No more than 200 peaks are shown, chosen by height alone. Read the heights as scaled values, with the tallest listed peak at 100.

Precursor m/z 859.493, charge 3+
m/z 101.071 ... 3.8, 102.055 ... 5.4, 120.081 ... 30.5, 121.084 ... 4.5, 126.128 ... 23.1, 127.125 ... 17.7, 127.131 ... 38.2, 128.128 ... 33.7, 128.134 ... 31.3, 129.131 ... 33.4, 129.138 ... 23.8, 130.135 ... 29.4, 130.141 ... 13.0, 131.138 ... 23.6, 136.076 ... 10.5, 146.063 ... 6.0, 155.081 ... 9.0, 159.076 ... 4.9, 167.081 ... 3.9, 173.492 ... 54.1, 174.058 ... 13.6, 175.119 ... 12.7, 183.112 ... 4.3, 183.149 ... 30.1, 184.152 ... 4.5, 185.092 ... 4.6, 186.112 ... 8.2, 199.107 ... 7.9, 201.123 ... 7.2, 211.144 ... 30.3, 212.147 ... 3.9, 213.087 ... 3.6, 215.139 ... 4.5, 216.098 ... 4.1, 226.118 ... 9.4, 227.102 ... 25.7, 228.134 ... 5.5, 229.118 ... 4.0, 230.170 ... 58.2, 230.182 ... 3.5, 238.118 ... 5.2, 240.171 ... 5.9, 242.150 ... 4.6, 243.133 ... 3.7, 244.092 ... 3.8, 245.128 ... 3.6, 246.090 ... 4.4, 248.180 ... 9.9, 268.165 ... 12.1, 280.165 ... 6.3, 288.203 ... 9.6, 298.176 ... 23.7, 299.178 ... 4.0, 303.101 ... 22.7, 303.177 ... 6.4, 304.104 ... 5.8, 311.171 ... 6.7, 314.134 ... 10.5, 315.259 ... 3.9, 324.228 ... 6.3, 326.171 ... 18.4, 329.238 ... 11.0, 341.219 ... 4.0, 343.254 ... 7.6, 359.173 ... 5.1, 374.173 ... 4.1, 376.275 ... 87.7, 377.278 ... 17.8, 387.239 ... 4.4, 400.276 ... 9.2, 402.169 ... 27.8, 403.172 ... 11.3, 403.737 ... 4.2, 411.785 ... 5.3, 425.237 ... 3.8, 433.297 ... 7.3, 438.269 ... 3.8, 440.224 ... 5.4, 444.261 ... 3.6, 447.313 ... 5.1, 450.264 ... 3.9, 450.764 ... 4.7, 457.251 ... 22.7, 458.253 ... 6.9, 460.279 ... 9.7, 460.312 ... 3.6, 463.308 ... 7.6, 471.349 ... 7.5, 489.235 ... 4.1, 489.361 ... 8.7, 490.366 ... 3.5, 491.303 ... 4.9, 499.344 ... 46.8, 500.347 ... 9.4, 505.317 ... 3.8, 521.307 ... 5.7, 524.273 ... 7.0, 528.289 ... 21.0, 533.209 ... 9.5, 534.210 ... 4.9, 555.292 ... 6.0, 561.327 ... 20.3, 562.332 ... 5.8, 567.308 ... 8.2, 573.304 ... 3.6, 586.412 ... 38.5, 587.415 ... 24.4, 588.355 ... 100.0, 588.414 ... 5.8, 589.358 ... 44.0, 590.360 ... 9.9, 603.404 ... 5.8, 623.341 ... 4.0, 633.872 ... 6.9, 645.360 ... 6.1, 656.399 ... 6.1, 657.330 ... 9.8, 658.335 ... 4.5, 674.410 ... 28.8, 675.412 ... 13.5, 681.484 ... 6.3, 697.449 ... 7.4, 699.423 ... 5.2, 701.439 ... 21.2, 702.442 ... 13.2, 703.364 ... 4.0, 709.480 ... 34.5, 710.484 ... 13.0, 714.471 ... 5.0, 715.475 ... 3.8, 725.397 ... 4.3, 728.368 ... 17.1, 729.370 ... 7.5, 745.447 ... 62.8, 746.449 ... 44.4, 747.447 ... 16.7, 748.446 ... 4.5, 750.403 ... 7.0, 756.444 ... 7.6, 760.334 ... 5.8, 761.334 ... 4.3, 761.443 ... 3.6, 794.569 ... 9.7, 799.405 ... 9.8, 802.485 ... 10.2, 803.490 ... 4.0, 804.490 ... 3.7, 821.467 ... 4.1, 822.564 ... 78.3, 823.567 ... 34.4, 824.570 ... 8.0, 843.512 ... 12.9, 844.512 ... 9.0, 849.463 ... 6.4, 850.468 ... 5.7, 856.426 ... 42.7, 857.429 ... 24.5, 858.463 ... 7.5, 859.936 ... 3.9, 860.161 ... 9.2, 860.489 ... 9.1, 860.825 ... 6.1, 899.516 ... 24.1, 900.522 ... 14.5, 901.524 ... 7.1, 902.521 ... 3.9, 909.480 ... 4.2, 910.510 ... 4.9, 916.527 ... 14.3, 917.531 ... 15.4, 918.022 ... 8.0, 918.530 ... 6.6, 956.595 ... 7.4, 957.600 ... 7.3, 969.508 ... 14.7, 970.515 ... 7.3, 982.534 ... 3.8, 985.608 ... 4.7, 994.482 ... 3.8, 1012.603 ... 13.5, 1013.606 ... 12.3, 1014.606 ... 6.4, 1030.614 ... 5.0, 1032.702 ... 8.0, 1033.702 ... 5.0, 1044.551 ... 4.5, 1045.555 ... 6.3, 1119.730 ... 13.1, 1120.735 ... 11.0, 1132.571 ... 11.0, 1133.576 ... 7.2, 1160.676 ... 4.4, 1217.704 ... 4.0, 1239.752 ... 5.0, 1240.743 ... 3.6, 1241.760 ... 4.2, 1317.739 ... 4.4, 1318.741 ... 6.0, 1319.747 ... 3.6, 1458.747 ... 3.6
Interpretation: (tmt)-LGVPLLPLSPEVYLGAAEAPGAGR 99%
Formula: C116[13C]4H195N28[15N]O33
Theoretical neutral mass: 2575.4577 Da
Intensity explained: 39%
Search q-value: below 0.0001
Peak annotations: 175.119 is y1, 303.177 is y3, 457.251 is y5, 528.289 is y6, 657.330 is y7, 728.368 is y8, 799.405 is y9, 856.426 is y10, 969.508 is y11, 1132.571 is y12, 343.254 is b1, 400.276 is b2, 499.344 is b3, 709.480 is b5, 822.564 is b6, 1032.702 is b8, 1119.730 is b9, 440.224 is y5-NH3, 982.534 is y20-NH3++, 315.259 is a1, 471.349 is a3, 681.484 is a5, 794.569 is a6, 226.118 is APG internal, 242.150 is LGA internal, 280.165 is PLS-H2O internal, 298.176 is PLS internal, 314.134 is SPE internal, 324.228 is PLL internal, 326.171 is PEV internal, 489.235 is PEVY internal, 524.273 is PLSPE internal, 623.341 is PLSPEV internal, 102.055 is immonium E, 136.076 is immonium Y, 230.170 is tag ion, 126.128 is tag reporter, 127.125 is tag reporter, 127.131 is tag reporter, 128.128 is tag reporter, 128.134 is tag reporter, 129.131 is tag reporter, 129.138 is tag reporter, 130.135 is tag reporter, 130.141 is tag reporter, 131.138 is tag reporter, 299.178 is PLS internal 13C, 458.253 is y5 13C, 500.347 is b3 13C, 658.335 is y7 13C, 710.484 is b5 13C, 729.370 is y8 13C, 823.567 is b6 13C, 824.570 is b6 13C2, 857.429 is y10 13C, 970.515 is y11 13C, 1033.702 is b8 13C, 1120.735 is b9 13C, 1133.576 is y12 13C

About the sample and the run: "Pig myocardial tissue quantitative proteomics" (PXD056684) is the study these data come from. The sample derives from Sus scrofa domesticus. Sample conditions: strain: Large White; material: myocardial tissue. Cleaved with trypsin. Fragmentation was carried out by HCD, with Orbitrap Fusion as the instrument.